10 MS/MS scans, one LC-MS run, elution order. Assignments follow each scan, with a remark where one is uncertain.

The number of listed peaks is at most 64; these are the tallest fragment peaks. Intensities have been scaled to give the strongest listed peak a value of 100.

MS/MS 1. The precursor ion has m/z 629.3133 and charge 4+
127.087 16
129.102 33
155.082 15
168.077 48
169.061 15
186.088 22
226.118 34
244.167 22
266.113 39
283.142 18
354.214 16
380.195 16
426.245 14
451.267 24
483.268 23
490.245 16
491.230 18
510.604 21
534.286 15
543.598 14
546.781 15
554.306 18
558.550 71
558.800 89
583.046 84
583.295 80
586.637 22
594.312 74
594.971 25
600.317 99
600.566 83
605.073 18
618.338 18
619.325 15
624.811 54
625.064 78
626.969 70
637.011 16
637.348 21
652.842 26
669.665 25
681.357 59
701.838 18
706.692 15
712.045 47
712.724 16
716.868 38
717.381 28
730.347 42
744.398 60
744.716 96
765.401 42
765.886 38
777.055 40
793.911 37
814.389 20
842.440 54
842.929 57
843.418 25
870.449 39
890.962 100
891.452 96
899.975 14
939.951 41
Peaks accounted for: 890.962 (y19-H3PO4++), 744.716 (y22+++), 583.046 (y23++++), 583.295 (y23++++ isotope), 625.064 (precursor-NH3++++), 626.969 (y19+++), 681.357 (y14-H3PO4++), 624.811 (precursor-H2O++++), 842.440 (y18-H3PO4++), 168.077 (b2-H2O), 765.401 (y16-H3PO4++), 730.347 (y14++), 939.951 (y19++), 777.055 (y23+++), 266.113 (b3-NH3), 870.449 (b9-NH3), 716.868 (y15-H3PO4++), 793.911 (y17-H3PO4++), 226.118 (internal PQ), 652.842 (y13-H3PO4++), 669.665 (y20+++), 451.267 (internal PPQK), 483.268 (y5), 186.088 (b2), 814.389 (y16++), 283.142 (b3), 701.838 (y13++), 554.306 (y6), 618.338 (b6-H2O), 491.230 (b5-NH3), 490.245 (b5-H2O), 380.195 (b4), 127.087 (internal GP-CO), 354.214 (internal PQK), 619.325 (b6-NH3), 155.082 (internal GP), 169.061 (b2-NH3), 426.245 (y4)
Possible peptides:
#1 QGPPQKPPGPAGPTRQAS[Phospho]QAGPGPR 80%
#2 QGPPQKPPGPAGPT[Phospho]RQASQAGPGPR 15%
Species: Mus musculus; Observed mass: 2513.224 Da

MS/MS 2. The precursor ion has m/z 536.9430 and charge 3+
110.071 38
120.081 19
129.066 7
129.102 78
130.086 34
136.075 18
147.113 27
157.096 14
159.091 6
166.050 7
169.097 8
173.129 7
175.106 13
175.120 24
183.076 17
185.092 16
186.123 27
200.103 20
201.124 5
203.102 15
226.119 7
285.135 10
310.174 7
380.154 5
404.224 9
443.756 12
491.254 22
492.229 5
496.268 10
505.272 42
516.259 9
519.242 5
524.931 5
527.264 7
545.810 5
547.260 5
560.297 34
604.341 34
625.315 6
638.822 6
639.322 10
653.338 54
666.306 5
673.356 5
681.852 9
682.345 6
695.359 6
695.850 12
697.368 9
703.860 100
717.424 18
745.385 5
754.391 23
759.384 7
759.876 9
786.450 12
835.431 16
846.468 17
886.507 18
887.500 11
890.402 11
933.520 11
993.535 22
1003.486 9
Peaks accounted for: 505.272 (y4), 604.341 (y5), 175.120 (y1), 993.535 (y8), 200.103 (b2), 120.081 (imm. F), 717.424 (y6), 846.468 (y7), 183.076 (b2-NH3), 695.850 (y12-NH3++), 890.402 (b8), 404.224 (y3), 759.876 (y13-NH3++), 1003.486 (b9), 759.384 (y13-H2O++), 695.359 (y12-H2O++)
Possible peptides:
#1 AQGDNKFEIVTTQR at M+2 90%
Calculated mass: 1605.8111 Da; Backbone bonds with an ion: 8 of 13; Species: Mus musculus; Observed mass: 1607.807 Da (M+2 peak); Residues whose order the peaks leave open: A1-Q2, G3-K6, T12-Q13

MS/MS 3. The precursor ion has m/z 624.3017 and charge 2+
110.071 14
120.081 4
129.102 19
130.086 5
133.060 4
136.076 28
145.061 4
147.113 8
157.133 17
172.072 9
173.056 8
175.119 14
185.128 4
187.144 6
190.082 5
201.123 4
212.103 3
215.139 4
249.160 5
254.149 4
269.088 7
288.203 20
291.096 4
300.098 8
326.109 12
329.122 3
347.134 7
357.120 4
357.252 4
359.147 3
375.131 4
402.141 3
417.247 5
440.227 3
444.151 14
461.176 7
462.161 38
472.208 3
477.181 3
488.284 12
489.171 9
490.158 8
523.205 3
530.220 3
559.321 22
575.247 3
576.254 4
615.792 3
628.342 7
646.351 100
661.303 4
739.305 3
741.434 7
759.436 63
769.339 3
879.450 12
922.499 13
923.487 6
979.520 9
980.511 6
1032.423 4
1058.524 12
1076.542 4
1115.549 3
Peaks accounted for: 646.351 (y6), 759.436 (y7), 136.076 (imm. Y), 559.321 (y5), 288.203 (y2), 175.119 (y1), 922.499 (y8), 326.109 (b4), 488.284 (y4), 489.171 (b5), 979.520 (y9), 172.072 (internal GN), 269.088 (b3), 461.176 (a5), 628.342 (y6-H2O), 417.247 (y3), 201.123 (internal IS), 1076.542 (y10-NH3), 615.792 (precursor-NH3++)
Possible peptides:
#1 D[Dehydrated]GNGYISAAELR 30%
Observed mass: 1246.589 Da

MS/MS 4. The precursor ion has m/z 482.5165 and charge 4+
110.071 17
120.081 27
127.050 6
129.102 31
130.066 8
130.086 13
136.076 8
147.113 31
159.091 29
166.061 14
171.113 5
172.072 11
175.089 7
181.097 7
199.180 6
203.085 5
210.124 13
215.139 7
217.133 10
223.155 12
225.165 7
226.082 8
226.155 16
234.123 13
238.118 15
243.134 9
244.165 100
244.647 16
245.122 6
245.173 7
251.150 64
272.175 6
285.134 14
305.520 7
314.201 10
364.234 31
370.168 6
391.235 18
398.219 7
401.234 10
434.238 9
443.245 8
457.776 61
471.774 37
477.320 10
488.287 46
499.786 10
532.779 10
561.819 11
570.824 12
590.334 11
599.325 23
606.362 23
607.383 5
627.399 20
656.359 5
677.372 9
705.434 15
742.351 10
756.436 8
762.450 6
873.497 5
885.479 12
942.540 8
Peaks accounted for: 244.165 (y2), 251.150 (b2), 488.287 (y4), 471.774 (b9-H2O++), 364.234 (b3), 129.102 (y1-H2O), 147.113 (y1), 120.081 (imm. F), 606.362 (b5), 391.235 (y3), 110.071 (imm. H), 226.155 (y2-H2O), 244.647 (y4++), 705.434 (b6), 238.118 (internal PT[Dehydrated]G), 130.086 (y1-NH3), 223.155 (a2), 570.824 (b11++), 561.819 (b11-H2O++), 590.334 (b12-H2O++), 172.072 (internal GN), 532.779 (y10++), 477.320 (b4), 243.134 (internal IE), 942.540 (b9-H2O), 181.097 (internal PT[Dehydrated]), 215.139 (internal IE-CO), 762.450 (b7), 656.359 (b13++)
Possible peptides:
#1 LHIIEVGTPPT[Dehydrated]GNQPFPK 70%
#2 LHIIEVGT[Dehydrated]PPTGNQPFPK 10%
Observed mass: 1926.037 Da

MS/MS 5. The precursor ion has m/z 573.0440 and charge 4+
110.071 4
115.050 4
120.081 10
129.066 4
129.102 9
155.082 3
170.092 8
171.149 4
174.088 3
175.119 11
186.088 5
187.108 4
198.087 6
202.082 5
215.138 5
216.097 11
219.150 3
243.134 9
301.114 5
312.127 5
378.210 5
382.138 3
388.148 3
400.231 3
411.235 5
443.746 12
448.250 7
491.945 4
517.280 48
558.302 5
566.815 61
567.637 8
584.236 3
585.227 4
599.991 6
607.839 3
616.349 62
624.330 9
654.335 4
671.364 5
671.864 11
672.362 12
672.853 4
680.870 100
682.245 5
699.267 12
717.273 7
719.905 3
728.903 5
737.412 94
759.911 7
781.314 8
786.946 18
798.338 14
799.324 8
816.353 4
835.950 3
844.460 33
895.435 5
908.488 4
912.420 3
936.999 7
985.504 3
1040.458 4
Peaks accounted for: 680.870 (y11++), 737.412 (y12++), 616.349 (y10++), 566.815 (y9++), 517.280 (y8++), 844.460 (y14++), 786.946 (y13++), 798.338 (b9-H2O), 699.267 (b8-H2O), 443.746 (y7++), 672.362 (y11-NH3++), 671.864 (y11-H2O++), 175.119 (y1), 216.097 (b3), 120.081 (imm. F), 243.134 (internal LE), 799.324 (b9-NH3), 717.273 (b8), 936.999 (y16++), 198.087 (b3-H2O), 312.127 (b4-H2O), 186.088 (internal GQ), 378.210 (y9+++), 728.903 (y12-NH3++), 202.082 (internal NS), 215.138 (internal LE-CO), 301.114 (internal GQD), 558.302 (y9-NH3++), 671.364 (y5), 411.235 (y10+++), 1040.458 (b11-H2O), 115.050 (b2), 491.945 (y12+++), 816.353 (b9), 908.488 (y15++), 654.335 (y5-NH3), 585.227 (b7-NH3), 835.950 (y14-NH3++), 388.148 (internal SGQD), 607.839 (y10-NH3++), 174.088 (internal NS-CO), 400.231 (y6++), 584.236 (b7-H2O)
Possible peptides:
#1 GGTNSGQDVLEVVFSKPNRER 99%
Calculated mass: 2288.1509 Da; Backbone bonds with an ion: 15 of 20; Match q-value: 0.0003; Observed mass: 2288.147 Da; Residues whose order the peaks leave open: N4-S5, P17-E20

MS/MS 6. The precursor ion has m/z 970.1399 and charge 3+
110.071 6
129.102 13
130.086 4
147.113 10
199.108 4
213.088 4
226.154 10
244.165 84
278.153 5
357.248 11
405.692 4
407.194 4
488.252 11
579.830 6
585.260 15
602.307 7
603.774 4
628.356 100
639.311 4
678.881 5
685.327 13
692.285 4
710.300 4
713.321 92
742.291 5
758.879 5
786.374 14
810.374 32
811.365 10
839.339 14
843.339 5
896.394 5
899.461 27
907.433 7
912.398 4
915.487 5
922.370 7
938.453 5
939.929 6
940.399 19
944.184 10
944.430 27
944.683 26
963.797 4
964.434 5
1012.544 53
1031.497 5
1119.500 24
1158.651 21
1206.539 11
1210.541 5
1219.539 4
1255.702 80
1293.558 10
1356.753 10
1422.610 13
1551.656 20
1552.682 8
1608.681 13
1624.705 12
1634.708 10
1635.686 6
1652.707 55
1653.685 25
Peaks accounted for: 628.356 (y11++), 244.165 (y2), 1255.702 (y11), 1653.685 (b15), 1158.651 (y10), 129.102 (y1-H2O), 357.248 (y3), 147.113 (y1), 226.154 (y2-H2O), 811.365 (b7), 1356.753 (y12), 1635.686 (b15-H2O), 579.830 (y10++), 678.881 (y12++), 639.311 (internal PPTTQN), 407.194 (internal PPPD), 130.086 (y1-NH3)
Possible peptides:
#1 [Carbamyl]-AEGERQPPPDSSEETPPTTQNFIIPK 25%
Observed mass: 2907.398 Da

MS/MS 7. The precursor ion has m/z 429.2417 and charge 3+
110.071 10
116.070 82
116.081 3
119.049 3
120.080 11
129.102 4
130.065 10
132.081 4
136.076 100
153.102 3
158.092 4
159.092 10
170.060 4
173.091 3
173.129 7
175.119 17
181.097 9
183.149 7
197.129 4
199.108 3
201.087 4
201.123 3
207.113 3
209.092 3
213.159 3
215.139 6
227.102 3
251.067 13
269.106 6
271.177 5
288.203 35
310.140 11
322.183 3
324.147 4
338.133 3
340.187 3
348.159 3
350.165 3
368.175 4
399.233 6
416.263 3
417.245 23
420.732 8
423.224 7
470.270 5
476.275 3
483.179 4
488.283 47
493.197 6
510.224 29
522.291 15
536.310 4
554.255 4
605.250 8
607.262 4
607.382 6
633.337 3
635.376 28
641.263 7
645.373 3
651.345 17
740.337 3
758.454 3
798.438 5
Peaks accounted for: 136.076 (imm. Y), 488.283 (y4), 288.203 (y2), 635.376 (b6), 417.245 (y3), 651.345 (y5), 175.119 (y1), 522.291 (b5), 310.140 (internal T[Dehydrated]PE), 181.097 (internal T[Dehydrated]P), 423.224 (internal LT[Dehydrated]PE), 607.382 (a6), 399.233 (y3-H2O), 798.438 (b7), 271.177 (y2-NH3), 470.270 (y4-H2O), 158.092 (y1-NH3), 197.129 (internal LT[Dehydrated]), 201.087 (internal AE), 209.092 (internal PE-H2O), 227.102 (internal PE), 173.091 (internal AE-CO), 633.337 (y5-H2O), 153.102 (internal T[Dehydrated]P-CO), 340.187 (internal PEL), 213.159 (b2), 199.108 (internal PE-CO)
Possible peptides:
#1 VLT[Dehydrated]PELYAELR 75%
#2 VLTPE[Dehydrated]LYAELR 15%
Observed mass: 1284.703 Da

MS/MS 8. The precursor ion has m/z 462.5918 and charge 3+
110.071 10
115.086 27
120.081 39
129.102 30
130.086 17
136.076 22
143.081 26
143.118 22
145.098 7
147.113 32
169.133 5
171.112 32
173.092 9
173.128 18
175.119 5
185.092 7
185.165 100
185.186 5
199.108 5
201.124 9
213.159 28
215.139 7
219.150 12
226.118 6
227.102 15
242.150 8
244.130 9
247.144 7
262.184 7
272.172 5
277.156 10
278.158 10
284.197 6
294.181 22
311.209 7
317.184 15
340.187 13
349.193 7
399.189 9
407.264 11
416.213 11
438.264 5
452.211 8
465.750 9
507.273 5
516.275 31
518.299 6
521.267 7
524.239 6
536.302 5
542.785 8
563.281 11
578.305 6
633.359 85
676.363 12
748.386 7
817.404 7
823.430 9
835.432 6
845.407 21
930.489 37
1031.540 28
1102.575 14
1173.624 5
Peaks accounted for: no assignments
Possible peptides: not identified
Observed mass: 1384.754 Da

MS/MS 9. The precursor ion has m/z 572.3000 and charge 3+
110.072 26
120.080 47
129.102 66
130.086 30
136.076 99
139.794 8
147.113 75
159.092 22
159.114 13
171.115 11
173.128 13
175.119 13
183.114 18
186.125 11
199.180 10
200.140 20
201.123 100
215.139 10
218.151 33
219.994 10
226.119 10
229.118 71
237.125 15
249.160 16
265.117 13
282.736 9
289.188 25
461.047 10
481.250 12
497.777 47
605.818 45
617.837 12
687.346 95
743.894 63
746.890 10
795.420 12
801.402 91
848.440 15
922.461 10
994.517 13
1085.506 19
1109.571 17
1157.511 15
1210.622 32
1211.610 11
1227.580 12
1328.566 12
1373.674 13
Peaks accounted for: 201.123 (a2), 136.076 (imm. Y), 687.346 (y12++), 801.402 (y14++), 147.113 (y1), 229.118 (b2), 129.102 (y1-H2O), 743.894 (y13++), 120.080 (imm. F), 497.777 (y9++), 605.818 (y11++), 218.151 (y2), 1210.622 (y11), 130.086 (y1-NH3), 289.188 (y3), 200.140 (y2-H2O), 1109.571 (y10), 237.125 (internal YT-CO), 265.117 (internal YT), 1373.674 (y12), 215.139 (internal TI)
Possible peptides:
#1 IDIYTDMGRFTIAAK 99%
Calculated mass: 1713.8760 Da; Backbone bonds with an ion: 9 of 14; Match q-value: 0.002; Species: Homo sapiens; Observed mass: 1713.878 Da; Residues whose order the peaks leave open: M7-I12

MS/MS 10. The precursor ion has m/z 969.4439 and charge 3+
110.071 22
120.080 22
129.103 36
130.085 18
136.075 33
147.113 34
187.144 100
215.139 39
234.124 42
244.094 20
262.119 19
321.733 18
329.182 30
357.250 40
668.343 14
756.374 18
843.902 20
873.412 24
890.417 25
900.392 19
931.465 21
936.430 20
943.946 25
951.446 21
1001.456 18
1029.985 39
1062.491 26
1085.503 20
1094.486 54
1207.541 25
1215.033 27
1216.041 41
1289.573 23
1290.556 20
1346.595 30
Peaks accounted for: 187.144 (a2), 1094.486 (y19++), 234.124 (internal NF-CO), 1216.041 (y21++), 357.250 (y3), 215.139 (b2), 1029.985 (y18++), 129.103 (y1-H2O), 147.113 (y1), 1346.595 (y23++), 329.182 (b3), 943.946 (y16++), 1207.541 (y21-NH3++), 1289.573 (y22++), 120.080 (imm. F), 244.094 (internal NE), 843.902 (y14++), 1085.503 (y19-H2O++), 262.119 (internal NF), 130.085 (y1-NH3), 1001.456 (y17++)
Possible peptides:
#1 TLNFNEEGDAEEAMVDNW[Dioxidation]RPAQPLK 20%
#2 TLNFNEEGDAEEAM[Dioxidation]VDNWRPAQPLK 15%
Observed mass: 2905.310 Da

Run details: Species in the dataset: Homo sapiens and Mus musculus. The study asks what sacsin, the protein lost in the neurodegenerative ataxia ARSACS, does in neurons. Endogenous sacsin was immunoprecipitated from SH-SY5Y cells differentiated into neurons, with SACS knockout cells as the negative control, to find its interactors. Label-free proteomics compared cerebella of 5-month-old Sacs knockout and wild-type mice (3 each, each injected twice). The sample: strain: C57BL/6; material: cerebellum; genotype: Sacs knockout; extract: whole tissue lysate (8 M urea); method: Orbitrap Exploris 480. The protease used was trypsin. Fragmentation mode: HCD.